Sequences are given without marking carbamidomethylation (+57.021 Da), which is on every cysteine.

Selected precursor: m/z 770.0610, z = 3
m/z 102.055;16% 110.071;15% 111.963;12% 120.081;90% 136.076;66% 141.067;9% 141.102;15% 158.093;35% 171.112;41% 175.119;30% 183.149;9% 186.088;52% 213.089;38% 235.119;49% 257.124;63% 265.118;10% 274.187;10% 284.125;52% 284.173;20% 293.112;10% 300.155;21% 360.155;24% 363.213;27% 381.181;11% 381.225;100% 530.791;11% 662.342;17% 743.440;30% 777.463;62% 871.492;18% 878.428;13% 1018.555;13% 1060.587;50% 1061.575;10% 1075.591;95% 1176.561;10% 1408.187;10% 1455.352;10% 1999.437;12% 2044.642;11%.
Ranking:
1) NAALYENPDFIPADPISVPHK: 90%
Modified residues: none; Elemental formula: C106H158N26O32; Error: +3.3 ppm; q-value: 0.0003; Protein match: TIGR02757 family protein (TPE_0576, S5ZKK0); Residues: 14-34; Stretches of unproven order: N1-A2, L4-I11, P12-D14, P15-V18, H20-K21
Fragment matches: imm(E) (102.055), imm(H) (110.071), imm(F) (120.081), imm(Y) (136.076), a2 (158.093), b2 (186.088), int. PD (213.089), int. PH (235.119), b3 (257.124), int. YE-CO (265.118), int. PAD (284.125), y2 (284.173), int. YE (293.112), int. PDF (360.155), y3-H2O (363.213), y3 (381.225), y10^2 (530.791), y7 (777.463), y10 (1060.587)

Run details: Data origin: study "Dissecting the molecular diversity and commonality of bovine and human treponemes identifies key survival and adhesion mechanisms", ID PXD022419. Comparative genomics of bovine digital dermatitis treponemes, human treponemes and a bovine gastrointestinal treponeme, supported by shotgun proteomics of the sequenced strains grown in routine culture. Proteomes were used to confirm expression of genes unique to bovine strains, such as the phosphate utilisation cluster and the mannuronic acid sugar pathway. Conditions of this sample: organism: Treponema pedis; material: cell pellet. Peptides were produced with trypsin as the protease. Spectrometer: Q Exactive.